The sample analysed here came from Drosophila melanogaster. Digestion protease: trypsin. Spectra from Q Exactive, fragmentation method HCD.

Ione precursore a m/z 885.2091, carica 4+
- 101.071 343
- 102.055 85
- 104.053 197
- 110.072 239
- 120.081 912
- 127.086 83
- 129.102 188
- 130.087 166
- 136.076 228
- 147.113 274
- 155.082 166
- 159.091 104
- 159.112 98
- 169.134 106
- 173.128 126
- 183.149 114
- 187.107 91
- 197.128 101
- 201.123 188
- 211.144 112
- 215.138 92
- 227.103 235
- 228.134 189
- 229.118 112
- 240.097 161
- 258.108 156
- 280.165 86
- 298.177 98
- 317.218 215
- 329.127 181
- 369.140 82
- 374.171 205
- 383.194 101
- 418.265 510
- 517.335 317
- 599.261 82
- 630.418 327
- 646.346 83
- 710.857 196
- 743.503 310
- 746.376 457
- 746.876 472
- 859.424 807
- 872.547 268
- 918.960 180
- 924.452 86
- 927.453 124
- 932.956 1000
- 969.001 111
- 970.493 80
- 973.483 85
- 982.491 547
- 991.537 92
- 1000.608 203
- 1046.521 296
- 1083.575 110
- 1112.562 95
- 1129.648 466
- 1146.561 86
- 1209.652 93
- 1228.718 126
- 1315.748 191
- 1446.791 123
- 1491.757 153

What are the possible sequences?
1) GPIDTDKTAAIHAEAPEFVQMSVEQEILVTGIK (confidence 0.99)

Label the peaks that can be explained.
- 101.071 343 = immonium Q
- 102.055 85 = immonium E
- 104.053 197 = immonium M
- 110.072 239 = immonium H
- 120.081 912 = immonium F
- 127.086 83 = a2
- 129.102 188 = y1-H2O
- 130.087 166 = y1-NH3
- 136.076 228 = n/a
- 147.113 274 = y1
- 155.082 166 = b2
- 159.091 104 = n/a
- 159.112 98 = y3^2
- 169.134 106 = n/a
- 173.128 126 = n/a
- 183.149 114 = int(PI-CO)
- 187.107 91 = int(SV)
- 197.128 101 = n/a
- 201.123 188 = y4-NH3^2
- 211.144 112 = int(PI)
- 215.138 92 = n/a
- 227.103 235 = int(PE)
- 228.134 189 = int(VQ)
- 229.118 112 = int(ID)
- 240.097 161 = int(EQ-H2O)
- 258.108 156 = int(EQ)
- 280.165 86 = n/a
- 298.177 98 = n/a
- 317.218 215 = y3
- 329.127 181 = n/a
- 369.140 82 = n/a
- 374.171 205 = int(PEF)
- 383.194 101 = b4
- 418.265 510 = y4
- 517.335 317 = y5
- 599.261 82 = b6
- 630.418 327 = y6
- 646.346 83 = n/a
- 710.857 196 = b14^2
- 743.503 310 = y7
- 746.376 457 = b15^2
- 746.876 472 = b15^2 13C
- 859.424 807 = b17^2
- 872.547 268 = y8
- 918.960 180 = n/a
- 924.452 86 = b18-NH3^2
- 927.453 124 = n/a
- 932.956 1000 = b18^2
- 969.001 111 = n/a
- 970.493 80 = b10
- 973.483 85 = b19-H2O^2
- 982.491 547 = b19^2
- 991.537 92 = n/a
- 1000.608 203 = y9
- 1046.521 296 = b20^2
- 1083.575 110 = b11
- 1112.562 95 = n/a
- 1129.648 466 = y10
- 1146.561 86 = b22-H2O^2
- 1209.652 93 = n/a
- 1228.718 126 = y11
- 1315.748 191 = y12
- 1446.791 123 = y13
- 1491.757 153 = b15

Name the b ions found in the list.
b2, b4, b6, b10, b11, b14, b15, b17, b18, b19 and b20.

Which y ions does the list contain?
y1, y3, y4, y5, y6, y7, y8, y9, y10, y11, y12 and y13.

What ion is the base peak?
You are looking at b18^2 at m/z 932.956, which corresponds to the first 18 residues (GPIDTDKTAAIHAEAPEF), charge 2+.

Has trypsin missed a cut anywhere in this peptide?
1 left uncut: after K7.